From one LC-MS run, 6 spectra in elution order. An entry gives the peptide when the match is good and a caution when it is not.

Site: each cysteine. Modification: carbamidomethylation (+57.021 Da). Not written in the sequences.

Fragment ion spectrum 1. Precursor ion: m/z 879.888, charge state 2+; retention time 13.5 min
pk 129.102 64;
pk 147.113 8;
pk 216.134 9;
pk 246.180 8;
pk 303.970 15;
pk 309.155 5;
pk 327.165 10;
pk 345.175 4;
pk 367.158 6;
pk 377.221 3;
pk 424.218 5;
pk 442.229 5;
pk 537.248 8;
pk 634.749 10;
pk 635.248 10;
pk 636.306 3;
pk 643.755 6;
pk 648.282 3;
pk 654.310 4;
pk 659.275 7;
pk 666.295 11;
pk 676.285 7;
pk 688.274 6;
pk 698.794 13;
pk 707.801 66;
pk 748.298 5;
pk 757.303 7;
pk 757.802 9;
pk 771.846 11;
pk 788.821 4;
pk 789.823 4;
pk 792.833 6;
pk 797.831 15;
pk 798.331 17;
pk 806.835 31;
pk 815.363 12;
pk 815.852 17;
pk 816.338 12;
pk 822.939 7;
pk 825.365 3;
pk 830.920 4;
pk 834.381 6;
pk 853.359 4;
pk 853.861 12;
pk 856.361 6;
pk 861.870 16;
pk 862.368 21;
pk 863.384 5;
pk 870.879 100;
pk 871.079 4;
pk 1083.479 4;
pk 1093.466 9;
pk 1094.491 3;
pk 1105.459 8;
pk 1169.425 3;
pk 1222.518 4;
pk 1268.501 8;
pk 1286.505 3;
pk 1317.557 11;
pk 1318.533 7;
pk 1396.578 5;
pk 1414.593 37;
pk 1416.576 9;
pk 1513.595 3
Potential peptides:
1. ESKPPDSSKDECMVK with a sodium ion in place of a proton (+21.982 Da); the site is not settled [90%]
Ion assignments:
pk 129.102 64 y1-H2O+;
pk 147.113 8 y1+;
pk 216.134 9 int(SK);
pk 246.180 8 y2+;
pk 303.970 15 ?;
pk 309.155 5 ?;
pk 327.165 10 b3-H2O+;
pk 345.175 4 b3+;
pk 367.158 6 ?;
pk 377.221 3 y3+;
pk 424.218 5 b4-H2O+;
pk 442.229 5 b4+;
pk 537.248 8 y4+;
pk 634.749 10 ?;
pk 635.248 10 ?;
pk 636.306 3 ?;
pk 643.755 6 ?;
pk 648.282 3 y5-H2O+;
pk 654.310 4 ?;
pk 659.275 7 y11++;
pk 666.295 11 y5+;
pk 676.285 7 b6+;
pk 688.274 6 ?;
pk 698.794 13 y12-H2O++;
pk 707.801 66 y12++;
pk 748.298 5 b13-H2O++;
pk 757.303 7 b13++;
pk 757.802 9 b13++ isotope;
pk 771.846 11 y13++;
pk 788.821 4 ?;
pk 789.823 4 ?;
pk 792.833 6 ?;
pk 797.831 15 b14-H2O++;
pk 798.331 17 b14-NH3++;
pk 806.835 31 b14++;
pk 815.363 12 y14++;
pk 815.852 17 ?;
pk 816.338 12 ?;
pk 822.939 7 ?;
pk 825.365 3 ?;
pk 830.920 4 ?;
pk 834.381 6 ?;
pk 853.359 4 ?;
pk 853.861 12 ?;
pk 856.361 6 ?;
pk 861.870 16 ?;
pk 862.368 21 ?;
pk 863.384 5 ?;
pk 870.879 100 precursor-H2O++;
pk 871.079 4 ?;
pk 1083.479 4 y9+;
pk 1093.466 9 b10+;
pk 1094.491 3 ?;
pk 1105.459 8 ?;
pk 1169.425 3 ?;
pk 1222.518 4 b11+;
pk 1268.501 8 ?;
pk 1286.505 3 ?;
pk 1317.557 11 y11+;
pk 1318.533 7 ?;
pk 1396.578 5 y12-H2O+;
pk 1414.593 37 y12+;
pk 1416.576 9 ?;
pk 1513.595 3 b13+

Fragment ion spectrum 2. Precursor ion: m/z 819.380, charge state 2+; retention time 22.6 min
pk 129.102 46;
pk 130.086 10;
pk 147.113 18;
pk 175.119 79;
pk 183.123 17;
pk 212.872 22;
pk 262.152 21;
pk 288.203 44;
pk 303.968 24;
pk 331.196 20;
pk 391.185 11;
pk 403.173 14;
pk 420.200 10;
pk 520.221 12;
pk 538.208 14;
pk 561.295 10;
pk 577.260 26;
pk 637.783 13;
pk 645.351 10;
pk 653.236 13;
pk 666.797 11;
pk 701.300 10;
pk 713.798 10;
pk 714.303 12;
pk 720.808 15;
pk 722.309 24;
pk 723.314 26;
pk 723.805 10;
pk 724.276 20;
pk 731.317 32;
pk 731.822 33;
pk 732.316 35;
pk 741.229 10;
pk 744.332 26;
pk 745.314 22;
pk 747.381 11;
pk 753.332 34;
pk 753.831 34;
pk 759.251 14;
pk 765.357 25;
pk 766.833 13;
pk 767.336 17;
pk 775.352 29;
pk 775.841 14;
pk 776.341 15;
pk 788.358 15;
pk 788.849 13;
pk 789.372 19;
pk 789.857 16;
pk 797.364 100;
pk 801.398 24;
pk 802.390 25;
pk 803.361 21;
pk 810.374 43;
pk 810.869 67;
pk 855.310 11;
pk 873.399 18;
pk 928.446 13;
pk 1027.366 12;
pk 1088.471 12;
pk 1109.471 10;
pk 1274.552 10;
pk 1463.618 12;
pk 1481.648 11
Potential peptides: no reliable match

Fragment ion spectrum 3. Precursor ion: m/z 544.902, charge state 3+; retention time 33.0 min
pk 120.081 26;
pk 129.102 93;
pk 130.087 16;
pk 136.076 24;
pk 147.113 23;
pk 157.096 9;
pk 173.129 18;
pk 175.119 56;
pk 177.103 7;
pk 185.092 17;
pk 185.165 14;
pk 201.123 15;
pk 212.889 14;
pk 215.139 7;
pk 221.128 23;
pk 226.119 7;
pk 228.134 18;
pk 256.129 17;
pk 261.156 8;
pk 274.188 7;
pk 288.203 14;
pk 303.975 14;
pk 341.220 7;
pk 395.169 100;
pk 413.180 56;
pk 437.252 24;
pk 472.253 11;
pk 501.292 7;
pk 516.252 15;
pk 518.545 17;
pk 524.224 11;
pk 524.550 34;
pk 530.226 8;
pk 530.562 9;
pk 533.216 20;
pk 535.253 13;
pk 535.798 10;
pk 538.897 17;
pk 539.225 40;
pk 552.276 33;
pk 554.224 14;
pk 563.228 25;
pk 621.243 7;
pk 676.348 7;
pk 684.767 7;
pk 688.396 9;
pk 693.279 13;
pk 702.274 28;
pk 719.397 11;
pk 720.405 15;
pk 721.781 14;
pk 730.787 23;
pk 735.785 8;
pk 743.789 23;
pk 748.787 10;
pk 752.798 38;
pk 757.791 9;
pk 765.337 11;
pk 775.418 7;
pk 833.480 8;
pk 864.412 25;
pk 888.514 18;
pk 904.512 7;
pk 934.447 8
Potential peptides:
1. KTYDSYLGDDYVR plus a calcium ion in place of two protons (+37.947 Da), site not determined [90%]
Ion assignments:
pk 120.081 26 ?;
pk 129.102 93 ?;
pk 130.087 16 ?;
pk 136.076 24 Y immonium;
pk 147.113 23 ?;
pk 157.096 9 ?;
pk 173.129 18 ?;
pk 175.119 56 y1+;
pk 177.103 7 ?;
pk 185.092 17 ?;
pk 185.165 14 ?;
pk 201.123 15 ?;
pk 212.889 14 ?;
pk 215.139 7 ?;
pk 221.128 23 ?;
pk 226.119 7 ?;
pk 228.134 18 ?;
pk 256.129 17 ?;
pk 261.156 8 ?;
pk 274.188 7 y2+;
pk 288.203 14 ?;
pk 303.975 14 ?;
pk 341.220 7 ?;
pk 395.169 100 ?;
pk 413.180 56 ?;
pk 437.252 24 y3+;
pk 472.253 11 ?;
pk 501.292 7 ?;
pk 516.252 15 ?;
pk 518.545 17 ?;
pk 524.224 11 ?;
pk 524.550 34 ?;
pk 530.226 8 ?;
pk 530.562 9 ?;
pk 533.216 20 ?;
pk 535.253 13 y4-NH3+;
pk 535.798 10 ?;
pk 538.897 17 precursor-H2O+++;
pk 539.225 40 precursor-NH3+++;
pk 552.276 33 y4+;
pk 554.224 14 ?;
pk 563.228 25 ?;
pk 621.243 7 ?;
pk 676.348 7 ?;
pk 684.767 7 ?;
pk 688.396 9 ?;
pk 693.279 13 ?;
pk 702.274 28 y11++;
pk 719.397 11 ?;
pk 720.405 15 ?;
pk 721.781 14 ?;
pk 730.787 23 ?;
pk 735.785 8 ?;
pk 743.789 23 y12-H2O++;
pk 748.787 10 ?;
pk 752.798 38 y12++;
pk 757.791 9 ?;
pk 765.337 11 ?;
pk 775.418 7 ?;
pk 833.480 8 ?;
pk 864.412 25 ?;
pk 888.514 18 ?;
pk 904.512 7 ?;
pk 934.447 8 ?

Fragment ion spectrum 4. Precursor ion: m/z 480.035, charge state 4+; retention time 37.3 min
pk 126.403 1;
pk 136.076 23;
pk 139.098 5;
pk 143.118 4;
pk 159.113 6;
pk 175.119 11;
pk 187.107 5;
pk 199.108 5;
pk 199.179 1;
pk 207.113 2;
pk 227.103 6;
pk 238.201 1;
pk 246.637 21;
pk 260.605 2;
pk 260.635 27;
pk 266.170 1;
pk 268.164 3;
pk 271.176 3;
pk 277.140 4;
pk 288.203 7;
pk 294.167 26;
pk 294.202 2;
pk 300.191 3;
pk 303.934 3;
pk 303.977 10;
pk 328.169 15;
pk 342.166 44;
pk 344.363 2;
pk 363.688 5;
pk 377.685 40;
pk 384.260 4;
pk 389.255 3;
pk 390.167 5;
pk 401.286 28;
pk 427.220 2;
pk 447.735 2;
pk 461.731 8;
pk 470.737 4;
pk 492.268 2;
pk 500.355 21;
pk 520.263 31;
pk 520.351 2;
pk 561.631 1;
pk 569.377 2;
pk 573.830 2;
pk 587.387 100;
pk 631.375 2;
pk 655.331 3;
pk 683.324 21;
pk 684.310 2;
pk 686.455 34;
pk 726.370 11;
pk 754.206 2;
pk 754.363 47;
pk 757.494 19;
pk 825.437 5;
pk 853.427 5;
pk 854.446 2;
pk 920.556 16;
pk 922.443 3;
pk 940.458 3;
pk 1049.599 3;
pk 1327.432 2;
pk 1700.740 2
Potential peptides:
1. KEILHFPKGGGYSVLIR isolated at M+3 [90%]
Calculated mass: 1913.0887 Da
Explained intensity: 30%
Ion assignments:
pk 126.403 1 ?;
pk 136.076 23 Y immonium;
pk 139.098 5 ?;
pk 143.118 4 ?;
pk 159.113 6 ?;
pk 175.119 11 y1+;
pk 187.107 5 ?;
pk 199.108 5 ?;
pk 199.179 1 ?;
pk 207.113 2 ?;
pk 227.103 6 ?;
pk 238.201 1 ?;
pk 246.637 21 ?;
pk 260.605 2 ?;
pk 260.635 27 ?;
pk 266.170 1 ?;
pk 268.164 3 ?;
pk 271.176 3 y2-NH3+;
pk 277.140 4 ?;
pk 288.203 7 y2+;
pk 294.167 26 ?;
pk 294.202 2 ?;
pk 300.191 3 int(SVL);
pk 303.934 3 ?;
pk 303.977 10 ?;
pk 328.169 15 ?;
pk 342.166 44 ?;
pk 344.363 2 ?;
pk 363.688 5 ?;
pk 377.685 40 ?;
pk 384.260 4 y3-NH3+;
pk 389.255 3 ?;
pk 390.167 5 ?;
pk 401.286 28 y3+;
pk 427.220 2 ?;
pk 447.735 2 ?;
pk 461.731 8 ?;
pk 470.737 4 ?;
pk 492.268 2 ?;
pk 500.355 21 y4+;
pk 520.263 31 ?;
pk 520.351 2 ?;
pk 561.631 1 ?;
pk 569.377 2 y5-H2O+;
pk 573.830 2 y11++;
pk 587.387 100 y5+;
pk 631.375 2 ?;
pk 655.331 3 ?;
pk 683.324 21 ?;
pk 684.310 2 ?;
pk 686.455 34 ?;
pk 726.370 11 ?;
pk 754.206 2 ?;
pk 754.363 47 ?;
pk 757.494 19 ?;
pk 825.437 5 ?;
pk 853.427 5 ?;
pk 854.446 2 ?;
pk 920.556 16 ?;
pk 922.443 3 ?;
pk 940.458 3 ?;
pk 1049.599 3 y10+;
pk 1327.432 2 ?;
pk 1700.740 2 ?

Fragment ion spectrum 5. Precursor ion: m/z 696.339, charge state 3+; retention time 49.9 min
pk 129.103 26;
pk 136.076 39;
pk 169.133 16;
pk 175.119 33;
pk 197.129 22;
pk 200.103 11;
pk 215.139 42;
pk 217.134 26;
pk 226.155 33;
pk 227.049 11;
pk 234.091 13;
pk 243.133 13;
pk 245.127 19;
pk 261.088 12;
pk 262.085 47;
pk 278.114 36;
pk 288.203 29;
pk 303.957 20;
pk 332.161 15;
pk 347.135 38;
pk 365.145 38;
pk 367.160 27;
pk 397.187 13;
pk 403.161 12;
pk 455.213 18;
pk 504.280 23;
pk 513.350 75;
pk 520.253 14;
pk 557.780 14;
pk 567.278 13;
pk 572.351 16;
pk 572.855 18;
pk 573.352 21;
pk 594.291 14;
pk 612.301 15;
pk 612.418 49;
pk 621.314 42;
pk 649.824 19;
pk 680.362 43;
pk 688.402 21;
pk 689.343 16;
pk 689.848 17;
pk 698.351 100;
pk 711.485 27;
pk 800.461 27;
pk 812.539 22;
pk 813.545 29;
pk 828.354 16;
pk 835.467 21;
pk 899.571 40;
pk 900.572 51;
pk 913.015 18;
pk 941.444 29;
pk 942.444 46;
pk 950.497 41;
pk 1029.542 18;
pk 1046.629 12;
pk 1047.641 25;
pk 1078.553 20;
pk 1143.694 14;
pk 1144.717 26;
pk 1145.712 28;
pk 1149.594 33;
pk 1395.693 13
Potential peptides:
1. TTSLCAGPSASKNEYEKSR isolated at M+1 [50%]
Ion assignments:
pk 129.103 26 ?;
pk 136.076 39 Y immonium;
pk 169.133 16 ?;
pk 175.119 33 y1+;
pk 197.129 22 ?;
pk 200.103 11 ?;
pk 215.139 42 ?;
pk 217.134 26 ?;
pk 226.155 33 ?;
pk 227.049 11 ?;
pk 234.091 13 ?;
pk 243.133 13 ?;
pk 245.127 19 y2-NH3+;
pk 261.088 12 ?;
pk 262.085 47 ?;
pk 278.114 36 ?;
pk 288.203 29 ?;
pk 303.957 20 ?;
pk 332.161 15 ?;
pk 347.135 38 ?;
pk 365.145 38 ?;
pk 367.160 27 ?;
pk 397.187 13 ?;
pk 403.161 12 ?;
pk 455.213 18 ?;
pk 504.280 23 ?;
pk 513.350 75 ?;
pk 520.253 14 ?;
pk 557.780 14 ?;
pk 567.278 13 ?;
pk 572.351 16 ?;
pk 572.855 18 ?;
pk 573.352 21 ?;
pk 594.291 14 ?;
pk 612.301 15 ?;
pk 612.418 49 ?;
pk 621.314 42 ?;
pk 649.824 19 y11++;
pk 680.362 43 ?;
pk 688.402 21 ?;
pk 689.343 16 y12-H2O++;
pk 689.848 17 y12-H2O++ isotope;
pk 698.351 100 y12++;
pk 711.485 27 ?;
pk 800.461 27 ?;
pk 812.539 22 ?;
pk 813.545 29 ?;
pk 828.354 16 ?;
pk 835.467 21 ?;
pk 899.571 40 ?;
pk 900.572 51 ?;
pk 913.015 18 ?;
pk 941.444 29 ?;
pk 942.444 46 y17++;
pk 950.497 41 ?;
pk 1029.542 18 ?;
pk 1046.629 12 ?;
pk 1047.641 25 ?;
pk 1078.553 20 ?;
pk 1143.694 14 ?;
pk 1144.717 26 ?;
pk 1145.712 28 ?;
pk 1149.594 33 ?;
pk 1395.693 13 y12+

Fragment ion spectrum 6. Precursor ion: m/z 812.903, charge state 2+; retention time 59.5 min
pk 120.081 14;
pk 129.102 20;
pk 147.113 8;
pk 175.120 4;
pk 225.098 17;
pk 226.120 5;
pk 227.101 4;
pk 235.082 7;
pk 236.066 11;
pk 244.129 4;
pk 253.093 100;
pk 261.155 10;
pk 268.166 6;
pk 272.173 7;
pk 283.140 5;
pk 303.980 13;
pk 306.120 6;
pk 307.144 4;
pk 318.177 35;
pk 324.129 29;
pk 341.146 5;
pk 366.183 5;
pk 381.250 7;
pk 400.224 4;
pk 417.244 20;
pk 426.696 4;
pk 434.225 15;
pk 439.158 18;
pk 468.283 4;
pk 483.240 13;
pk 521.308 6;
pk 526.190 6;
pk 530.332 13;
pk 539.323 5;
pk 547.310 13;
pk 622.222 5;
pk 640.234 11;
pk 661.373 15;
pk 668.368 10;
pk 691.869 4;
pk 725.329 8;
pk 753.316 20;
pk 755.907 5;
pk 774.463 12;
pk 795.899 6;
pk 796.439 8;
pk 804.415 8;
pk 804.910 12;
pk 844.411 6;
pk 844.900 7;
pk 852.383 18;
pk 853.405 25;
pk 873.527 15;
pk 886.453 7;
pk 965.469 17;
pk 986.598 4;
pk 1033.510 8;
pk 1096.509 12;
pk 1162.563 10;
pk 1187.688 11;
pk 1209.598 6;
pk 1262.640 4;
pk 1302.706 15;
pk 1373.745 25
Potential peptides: not identified

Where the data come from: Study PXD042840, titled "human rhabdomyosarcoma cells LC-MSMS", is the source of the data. Species: Homo sapiens. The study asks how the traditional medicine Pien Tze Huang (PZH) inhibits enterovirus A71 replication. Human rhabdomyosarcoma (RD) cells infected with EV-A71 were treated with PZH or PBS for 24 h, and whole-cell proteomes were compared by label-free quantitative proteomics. Experimental condition: strain: RD cell line; EV-A71 strain H; material: cells; medium: DMEM with 2% FBS; treatment: EV-A71 infection + Pien Tze Huang; dose: 20 µg/mL Pien Tze Huang; MOI 0.01; time: 24 h. The proteins were cleaved with trypsin. Spectra were acquired by HCD fragmentation; the instrument was Q Exactive HF.